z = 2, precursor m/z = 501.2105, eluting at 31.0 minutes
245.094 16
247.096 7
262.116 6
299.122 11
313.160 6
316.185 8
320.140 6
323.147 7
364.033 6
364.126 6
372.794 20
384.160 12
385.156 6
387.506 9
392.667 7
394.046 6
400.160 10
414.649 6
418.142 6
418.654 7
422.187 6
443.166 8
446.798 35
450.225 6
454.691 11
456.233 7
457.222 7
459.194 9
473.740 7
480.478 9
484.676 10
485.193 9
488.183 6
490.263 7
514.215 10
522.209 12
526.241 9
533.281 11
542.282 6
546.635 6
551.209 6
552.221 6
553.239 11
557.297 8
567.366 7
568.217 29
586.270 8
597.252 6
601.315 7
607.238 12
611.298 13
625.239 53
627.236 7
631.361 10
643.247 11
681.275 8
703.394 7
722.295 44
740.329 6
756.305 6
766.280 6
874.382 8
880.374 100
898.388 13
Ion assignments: 262.116 y2; 400.160 internal DFH; 454.691 b8-H2O++; 568.217 b5-H2O; 625.239 b6-H2O; 643.247 b6; 722.295 b7-H2O
Assignment: EGDFHGPWG - 90%
Formula: C46H56N12O14
Calculated mass: 1000.4039 Da
Mass error: +2.5 ppm
Matched intensity: 22%
Bonds covered: 2 of 8
Observed mass: 1000.406 Da

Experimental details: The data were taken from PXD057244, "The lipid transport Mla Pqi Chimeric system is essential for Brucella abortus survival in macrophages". Taxon: Brucella abortus. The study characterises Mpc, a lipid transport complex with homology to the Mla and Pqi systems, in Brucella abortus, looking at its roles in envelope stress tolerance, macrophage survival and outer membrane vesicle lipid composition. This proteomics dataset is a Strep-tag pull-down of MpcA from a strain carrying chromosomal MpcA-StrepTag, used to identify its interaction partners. The sample: material: cell lysate; extract: Strep-tag affinity pull-down of MpcA (MagStrep XT beads). The peptides result from digestion with trypsin. MS instrument: timsTOF Pro.